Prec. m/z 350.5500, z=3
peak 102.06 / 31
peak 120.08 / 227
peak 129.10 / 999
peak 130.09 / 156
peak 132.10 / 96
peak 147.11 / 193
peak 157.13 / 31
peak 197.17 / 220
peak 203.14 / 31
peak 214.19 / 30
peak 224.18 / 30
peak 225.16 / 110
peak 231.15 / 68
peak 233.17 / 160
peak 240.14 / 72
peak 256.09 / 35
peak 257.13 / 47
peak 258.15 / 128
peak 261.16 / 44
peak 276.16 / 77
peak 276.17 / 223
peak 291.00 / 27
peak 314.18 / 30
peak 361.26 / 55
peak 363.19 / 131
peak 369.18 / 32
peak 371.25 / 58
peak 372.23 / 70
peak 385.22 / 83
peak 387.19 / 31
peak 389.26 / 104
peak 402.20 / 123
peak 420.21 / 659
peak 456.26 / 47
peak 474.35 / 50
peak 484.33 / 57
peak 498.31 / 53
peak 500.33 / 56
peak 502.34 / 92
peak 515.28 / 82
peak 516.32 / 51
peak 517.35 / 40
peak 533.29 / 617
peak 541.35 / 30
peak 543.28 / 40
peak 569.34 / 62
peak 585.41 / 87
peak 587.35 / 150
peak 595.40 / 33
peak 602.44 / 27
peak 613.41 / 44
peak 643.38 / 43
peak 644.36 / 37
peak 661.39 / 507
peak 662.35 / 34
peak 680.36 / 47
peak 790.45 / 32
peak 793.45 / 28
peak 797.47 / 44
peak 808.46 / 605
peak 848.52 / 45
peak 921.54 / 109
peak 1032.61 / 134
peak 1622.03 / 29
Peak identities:
y1 +K 147.11
y2 +E 276.16
y3 +S 363.19
y4 +G 420.21
y5 +L 533.29
y6 +K 661.39
y7 +F 808.46
y8 +I 921.54
b3 +KIF 389.26
b4 +K 517.35
y1-H2O 129.10
y1-NH3 130.09
y2-H2O 258.15
y4-H2O 402.20
y5-H2O 515.28
y6-H2O 643.38
y6-NH3 644.36
y7-H2O 790.45
b2-H2O 224.18
b2-NH3 225.16
b3-H2O 371.25
b3-NH3 372.23
b4-NH3 500.33
b5-NH3 613.41
a2 214.19
a3 361.26
IF-CO internal 233.17
IF internal 261.16
FK internal 276.17
LGSE internal 387.19
IFKL internal 502.34
immonium E 102.06
immonium F 120.08
Sequence: KIFKLGSEK
P(correct): 99%
Mods: none; Calculated monoisotopic mass: 1048.6281 Da; Backbone bonds with an ion: 8 of 8; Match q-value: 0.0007; Order not fixed by the main ion series: none

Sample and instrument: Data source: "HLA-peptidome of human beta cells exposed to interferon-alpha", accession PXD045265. organism=Homo sapiens. Experimental condition: strain: ECN90 beta-cell line; material: pancreatic beta cells; treatment: interferon-alpha; fraction: odd HPLC fractions pool. Keep in mind that nobody digested this sample with a protease before measuring it. Analysis was carried out on Q Exactive HF.